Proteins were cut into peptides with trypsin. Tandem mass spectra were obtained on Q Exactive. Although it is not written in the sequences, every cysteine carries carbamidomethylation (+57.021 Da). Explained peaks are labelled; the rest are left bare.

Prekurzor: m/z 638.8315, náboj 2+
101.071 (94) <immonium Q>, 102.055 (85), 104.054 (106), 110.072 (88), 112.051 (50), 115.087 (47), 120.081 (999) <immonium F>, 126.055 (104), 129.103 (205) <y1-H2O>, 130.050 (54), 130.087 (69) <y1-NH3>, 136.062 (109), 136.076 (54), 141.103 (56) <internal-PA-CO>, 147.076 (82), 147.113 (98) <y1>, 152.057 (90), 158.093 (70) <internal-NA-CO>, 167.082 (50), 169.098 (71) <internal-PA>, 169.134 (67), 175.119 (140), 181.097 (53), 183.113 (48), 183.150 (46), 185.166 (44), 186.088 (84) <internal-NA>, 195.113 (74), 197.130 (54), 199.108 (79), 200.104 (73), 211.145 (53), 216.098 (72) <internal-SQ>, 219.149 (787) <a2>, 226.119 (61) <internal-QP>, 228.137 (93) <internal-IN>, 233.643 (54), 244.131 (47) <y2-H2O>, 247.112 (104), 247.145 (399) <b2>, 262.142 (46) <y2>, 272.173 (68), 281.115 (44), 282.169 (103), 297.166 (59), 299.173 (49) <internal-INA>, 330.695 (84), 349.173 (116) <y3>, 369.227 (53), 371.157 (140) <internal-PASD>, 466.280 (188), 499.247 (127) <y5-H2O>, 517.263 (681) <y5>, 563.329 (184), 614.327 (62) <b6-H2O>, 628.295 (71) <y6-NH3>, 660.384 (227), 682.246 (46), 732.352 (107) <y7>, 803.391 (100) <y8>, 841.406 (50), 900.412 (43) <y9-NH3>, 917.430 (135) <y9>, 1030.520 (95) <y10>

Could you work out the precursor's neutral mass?
M = (m/z − 1.00728) × 2 = 1275.648 Da.

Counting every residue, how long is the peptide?
Number of residues: 12.

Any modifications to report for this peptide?
No, none.

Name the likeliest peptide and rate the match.
FVINASQPASDK
Confidence in the match: almost certain